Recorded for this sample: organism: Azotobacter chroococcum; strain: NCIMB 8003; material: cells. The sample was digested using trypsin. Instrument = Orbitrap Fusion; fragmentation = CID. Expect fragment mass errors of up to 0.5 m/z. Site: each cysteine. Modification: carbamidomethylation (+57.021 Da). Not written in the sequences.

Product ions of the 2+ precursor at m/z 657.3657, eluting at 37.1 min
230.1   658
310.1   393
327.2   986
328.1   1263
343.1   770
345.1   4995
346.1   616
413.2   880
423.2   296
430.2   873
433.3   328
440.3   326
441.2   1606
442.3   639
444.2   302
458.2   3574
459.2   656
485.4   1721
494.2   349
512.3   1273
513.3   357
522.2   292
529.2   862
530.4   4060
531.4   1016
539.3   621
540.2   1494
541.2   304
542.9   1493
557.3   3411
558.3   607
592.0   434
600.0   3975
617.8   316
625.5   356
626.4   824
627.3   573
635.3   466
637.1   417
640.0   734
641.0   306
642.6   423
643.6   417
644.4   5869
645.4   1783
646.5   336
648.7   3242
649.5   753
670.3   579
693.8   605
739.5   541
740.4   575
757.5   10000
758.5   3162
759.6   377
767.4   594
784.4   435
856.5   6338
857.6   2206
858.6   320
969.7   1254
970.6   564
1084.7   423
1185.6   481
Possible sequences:
  DNDLVINPTKGK: 99%
Precursor error: +13.8 ppm | Order not fixed by the main ion series: T9-K12
Peak identities: 433.3 is y_4; 530.4 is y_5 +P; 644.4 is y_6 +N; 757.5 is y_7 +I; 856.5 is y_8 +V; 969.7 is y_9 +L; 485.4 is y_9(2+); 1084.7 is y_10 +D; 542.9 is y_10(2+); 600.0 is y_11(2+) +N; 230.1 is b_2 +DN; 345.1 is b_3 +D; 458.2 is b_4 +L; 557.3 is b_5 +V; 670.3 is b_6 +I; 784.4 is b_7 +N; 512.3 is y_5-18; 626.4 is y_6-18; 739.5 is y_7-18; 740.4 is y_7-17; 327.2 is b_3-18; 328.1 is b_3-17; 440.3 is b_4-18; 441.2 is b_4-17; 539.3 is b_5-18; 540.2 is b_5-17; 767.4 is b_7-17; 430.2 is a_4; 529.2 is a_5; 648.7 is precursor-18(2+); 442.3 is b_4-17 isotope; 459.2 is b_4 isotope; 531.4 is y_5 isotope; 541.2 is b_5-17 isotope; 558.3 is b_5 isotope; 645.4 is y_6 isotope; 758.5 is y_7 isotope; 857.6 is y_8 isotope; 970.6 is y_9 isotope